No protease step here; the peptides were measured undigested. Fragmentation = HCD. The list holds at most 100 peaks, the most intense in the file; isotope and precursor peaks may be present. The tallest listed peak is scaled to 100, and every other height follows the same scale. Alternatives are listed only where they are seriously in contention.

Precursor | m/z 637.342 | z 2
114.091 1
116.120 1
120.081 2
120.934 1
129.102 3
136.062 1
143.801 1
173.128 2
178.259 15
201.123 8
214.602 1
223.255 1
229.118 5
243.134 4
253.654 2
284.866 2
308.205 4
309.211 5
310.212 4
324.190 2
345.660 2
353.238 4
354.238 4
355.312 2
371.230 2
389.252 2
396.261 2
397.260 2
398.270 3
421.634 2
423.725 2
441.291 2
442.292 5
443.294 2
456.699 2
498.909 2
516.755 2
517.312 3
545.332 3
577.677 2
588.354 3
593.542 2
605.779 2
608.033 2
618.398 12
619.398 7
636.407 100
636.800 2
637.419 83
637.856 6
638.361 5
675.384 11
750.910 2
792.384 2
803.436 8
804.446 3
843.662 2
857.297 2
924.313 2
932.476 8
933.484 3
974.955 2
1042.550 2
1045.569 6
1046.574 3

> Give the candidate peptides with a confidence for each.
#1 EVLEQSAQTLR	very high

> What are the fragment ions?
201.123 is a2 | 229.118 is b2 | 324.190 is b3-18 | 389.252 is y3 | 517.312 is y4 | 588.354 is y5 | 675.384 is y6 | 803.436 is y7 | 804.446 is y7 isotope | 932.476 is y8 | 933.484 is y8 isotope | 1045.569 is y9 | 1046.574 is y9 isotope